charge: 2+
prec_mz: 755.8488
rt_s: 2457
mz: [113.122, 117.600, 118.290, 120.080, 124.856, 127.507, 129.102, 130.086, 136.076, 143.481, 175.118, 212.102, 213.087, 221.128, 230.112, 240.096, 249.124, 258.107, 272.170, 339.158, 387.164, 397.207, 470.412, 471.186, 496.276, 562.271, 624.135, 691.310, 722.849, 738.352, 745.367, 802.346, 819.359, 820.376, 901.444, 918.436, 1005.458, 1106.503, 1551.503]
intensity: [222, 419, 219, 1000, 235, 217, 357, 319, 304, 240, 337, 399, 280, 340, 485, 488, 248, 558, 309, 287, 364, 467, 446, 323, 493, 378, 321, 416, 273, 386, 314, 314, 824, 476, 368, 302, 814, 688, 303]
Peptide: QEFTSVQEAQMGR
Confidence: near certain, 99%
Not ruled out: none
Error: -3.4 ppm; Explained intensity: 48%; Bond coverage: 8 of 12; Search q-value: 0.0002; Protein's organism: Nitrospira moscoviensis; Order not fixed by the main ion series: Q1-E2, A9-G12
Assigned peaks: 120.080 Imm-F, 175.118 y1, 230.112 a2, 240.096 b2-H2O, 258.107 b2, 387.164 b3-H2O, 562.271 y5, 691.310 y6, 802.346 y7-NH3, 819.359 y7, 820.376 b7, 918.436 y8, 1005.458 y9, 1106.503 y10

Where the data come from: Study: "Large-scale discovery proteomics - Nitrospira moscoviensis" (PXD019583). Species of origin: Nitrospira moscoviensis. Experimental condition: run type: fraction series; strain: M-1; genome: NZ_CP011801.1; material: cells; medium: NOB mineral salts medium with nitrite; setting: membrane bioreactor, steady state; extract: soluble protein fraction, high pH reversed-phase fractionated; fraction: high pH fraction 2. The protease here was trypsin. The peptides were measured on Q Exactive.